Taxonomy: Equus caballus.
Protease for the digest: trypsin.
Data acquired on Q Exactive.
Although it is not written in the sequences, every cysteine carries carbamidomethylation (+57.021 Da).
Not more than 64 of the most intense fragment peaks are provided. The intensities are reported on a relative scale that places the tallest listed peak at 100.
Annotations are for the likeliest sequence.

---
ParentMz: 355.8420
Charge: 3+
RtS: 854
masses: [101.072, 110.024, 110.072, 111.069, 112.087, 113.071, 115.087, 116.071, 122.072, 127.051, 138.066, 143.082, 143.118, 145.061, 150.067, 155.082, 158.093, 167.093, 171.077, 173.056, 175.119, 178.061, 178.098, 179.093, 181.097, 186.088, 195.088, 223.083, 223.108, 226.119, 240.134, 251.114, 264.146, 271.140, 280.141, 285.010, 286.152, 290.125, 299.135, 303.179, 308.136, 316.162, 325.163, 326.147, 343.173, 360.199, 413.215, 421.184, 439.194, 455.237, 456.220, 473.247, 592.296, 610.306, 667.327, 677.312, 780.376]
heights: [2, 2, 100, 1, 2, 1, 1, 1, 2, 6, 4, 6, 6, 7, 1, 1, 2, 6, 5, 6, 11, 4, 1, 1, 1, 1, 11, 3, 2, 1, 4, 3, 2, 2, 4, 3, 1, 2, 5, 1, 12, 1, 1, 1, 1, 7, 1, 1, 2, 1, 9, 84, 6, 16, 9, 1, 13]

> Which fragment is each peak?
110.072 -> imm H, 473.247 -> y4, 610.306 -> y5, 780.376 -> y7, 308.136 -> int P[Oxidation]GH, 175.119 -> y1, 195.088 -> int GH, 667.327 -> y6, 456.220 -> y4-NH3, 360.199 -> y3, 145.061 -> a2, 143.082 -> int P[Oxidation]G-CO, 167.093 -> int GH-CO, 173.056 -> b2, 171.077 -> int P[Oxidation]G, 299.135 -> int P[Oxidation]GQ, 251.114 -> int HP[Oxidation], 101.072 -> imm Q, 158.093 -> y1-NH3, 112.087 -> imm R-NH3, 455.237 -> y4-H2O, 286.152 -> y2-NH3, 343.173 -> y3-NH3, 303.179 -> y2, 186.088 -> int GQ, 421.184 -> int P[Oxidation]GHP[Oxidation]

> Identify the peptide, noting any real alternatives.
DGLP[Oxidation]GHP[Oxidation]GQR
Conf.: 90%

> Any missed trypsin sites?
None present.